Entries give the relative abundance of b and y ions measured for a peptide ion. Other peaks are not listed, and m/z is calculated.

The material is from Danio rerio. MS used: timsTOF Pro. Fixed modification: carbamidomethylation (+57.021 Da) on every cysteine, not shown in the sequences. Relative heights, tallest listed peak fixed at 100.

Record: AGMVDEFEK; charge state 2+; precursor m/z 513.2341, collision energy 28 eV
260.106; 40 "b3"
276.155; 17 "y2"
359.175; 49 "b4"
423.224; 73 "y3"
474.202; 30 "b5"
552.266; 73 "y4"
667.293; 100 "y5"
750.313; 16 "b7"
766.362; 84 "y6"
897.402; 22 "y7"
954.424; 16 "y8"

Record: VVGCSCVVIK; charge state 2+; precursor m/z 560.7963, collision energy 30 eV
256.166; 3 "b3"
260.197; 4 "y2"
359.265; 10 "y3"
416.196; 2 "b4"
458.334; 6 "y4"
503.228; 3 "b5"
618.364; 8 "y5"
663.259; 24 "b6"
705.396; 34 "y6"
762.327; 10 "b7"
861.396; 1 "b8"
865.427; 14 "y7"
922.448; 100 "y8"
1021.517; 5 "y9"

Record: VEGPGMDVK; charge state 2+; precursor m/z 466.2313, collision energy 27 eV
229.118; 10 "b2"
246.181; 15 "y2"
286.140; 2 "b3"
361.208; 21 "y3"
440.214; 8 "b5"
492.249; 9 "y4"
549.270; 17 "y5"
646.323; 14 "y6"
686.281; 3 "b7"
703.344; 100 "y7"
832.387; 16 "y8"

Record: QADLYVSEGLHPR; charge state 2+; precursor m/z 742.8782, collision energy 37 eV
272.172; 26 "y2"
315.130; 14 "b3"
409.231; 32 "y3"
428.214; 22 "b4"
522.315; 11 "y4"
579.336; 34 "y5"
591.277; 22 "b5"
690.346; 22 "b6"
708.379; 27 "y6"
777.378; 2 "b7"
795.411; 100 "y7"
894.479; 55 "y8"
906.420; 13 "b8"
963.442; 7 "b9"
1057.542; 25 "y9"
1076.526; 12 "b10"
1170.627; 5 "y10"
1213.585; 6 "b11"
1285.654; 10 "y11"
1356.691; 11 "y12"

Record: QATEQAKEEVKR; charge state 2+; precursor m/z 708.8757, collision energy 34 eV
531.325; 45 "y4"
629.289; 18 "b6"
660.367; 86 "y5"
788.462; 24 "y6"
859.500; 57 "y7"
987.558; 22 "y8"
1116.601; 100 "y9"

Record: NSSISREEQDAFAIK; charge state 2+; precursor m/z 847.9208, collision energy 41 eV
202.082; 37 "b2"
260.197; 65 "y2"
331.234; 100 "y3"
402.198; 75 "b4"
478.302; 32 "y4"
489.230; 37 "b5"
549.340; 96 "y5"
645.331; 28 "b6"
664.366; 29 "y6"
774.374; 45 "b7"
792.425; 43 "y7"
903.417; 31 "b8"
921.468; 53 "y8"
1031.475; 33 "b9"
1146.502; 47 "b10"
1217.539; 39 "b11"
1364.608; 63 "b12"
1435.645; 28 "b13"

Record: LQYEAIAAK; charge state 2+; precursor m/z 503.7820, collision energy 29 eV
218.150; 67 "y2"
242.150; 31 "b2"
289.187; 100 "y3"
402.271; 34 "y4"
405.213; 12 "b3"
473.308; 26 "y5"
534.256; 17 "b4"
602.351; 35 "y6"
605.293; 29 "b5"
765.414; 43 "y7"
893.473; 26 "y8"

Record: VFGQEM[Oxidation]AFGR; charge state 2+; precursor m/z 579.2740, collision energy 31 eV
232.140; 19 "y2"
247.144; 21 "b2"
304.166; 16 "b3"
379.209; 40 "y3"
432.224; 5 "b4"
450.246; 40 "y4"
561.267; 7 "b5"
597.281; 2 "y5"
708.302; 1 "b6"
726.324; 100 "y6"
779.339; 7 "b7"
854.383; 1 "y7"
911.404; 5 "y8"
926.408; 3 "b8"
1058.472; 5 "y9"